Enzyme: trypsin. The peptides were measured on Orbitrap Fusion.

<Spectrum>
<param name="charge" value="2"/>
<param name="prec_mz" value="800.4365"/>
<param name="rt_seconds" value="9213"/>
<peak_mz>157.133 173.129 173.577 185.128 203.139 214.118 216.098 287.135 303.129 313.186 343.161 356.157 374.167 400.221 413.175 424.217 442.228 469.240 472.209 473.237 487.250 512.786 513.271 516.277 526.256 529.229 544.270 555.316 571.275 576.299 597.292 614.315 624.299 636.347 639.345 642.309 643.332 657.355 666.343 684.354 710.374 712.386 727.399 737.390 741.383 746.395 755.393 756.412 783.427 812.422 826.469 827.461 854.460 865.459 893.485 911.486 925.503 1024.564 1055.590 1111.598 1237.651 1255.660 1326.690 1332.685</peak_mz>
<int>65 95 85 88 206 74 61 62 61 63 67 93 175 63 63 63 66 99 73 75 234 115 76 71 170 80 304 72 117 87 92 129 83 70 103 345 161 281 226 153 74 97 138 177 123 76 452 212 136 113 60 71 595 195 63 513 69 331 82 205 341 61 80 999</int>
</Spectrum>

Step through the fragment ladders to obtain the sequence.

With a charge of 2+, the precursor at m/z 800.4365 amounts to 1598.858 Da as a neutral molecule.

In the b series, reading runs from the N-terminus and begins at a proton (1.007):
b(n) 214.118: +213.111 = a gap that may be G + R, or N + V (this step gives no order)
b(n) 343.161: +129.043 = E
b(n) 472.209: +129.048 = E
b(n) 529.229: +57.020 = G
b(n) 642.309: +113.080 = L/I
b(n) 755.393: +113.084 = L/I
b(n) 854.460: +99.067 = V
b(n) 911.486: +57.026 = G
b(n) 1024.564: +113.078 = L/I
b(n) 1111.598: +87.034 = S
b(n) 1255.660: +144.062 = a gap that may be G + S (this step gives no order)
b(n) 1326.690: +71.030 = A
Spacing between the final b ion and MH+ minus water: 255.17 = a gap that may be R + V (this step gives no order)

Partial sequence: <gap 213.111>EEGLLVGLS<gap 144.062>A<gap 255.17>. L stands for leucine or isoleucine, which have the same mass.

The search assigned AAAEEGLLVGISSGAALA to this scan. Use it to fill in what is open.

Gap 213.111 -> AAA (213.111)
Gap 144.062 -> SG (144.053)
Gap 255.17 -> ALA (255.158)
Its calculated mass is 1598.852 Da, and the precursor gives 1598.858.

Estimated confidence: secure, 99%
Interpreted peaks: y(2)-H2O = 185.128, y(2) = 203.139, b(3) = 214.118, int. SGA = 216.098, int. SGAA = 287.135, int. SSGA = 303.129, int. GAAL = 313.186, b(4) = 343.161, b(5) = 472.209, b(6) = 529.229, y(7) = 576.299, a(7) = 614.315, b(7)-H2O = 624.299, b(7) = 642.309, a(8) = 727.399, b(8) = 755.393, a(9) = 826.469, y(10)-H2O = 827.461, b(9) = 854.460, b(10) = 911.486, b(11) = 1024.564, b(12) = 1111.598, b(14)-H2O = 1237.651, b(14) = 1255.660, b(15) = 1326.690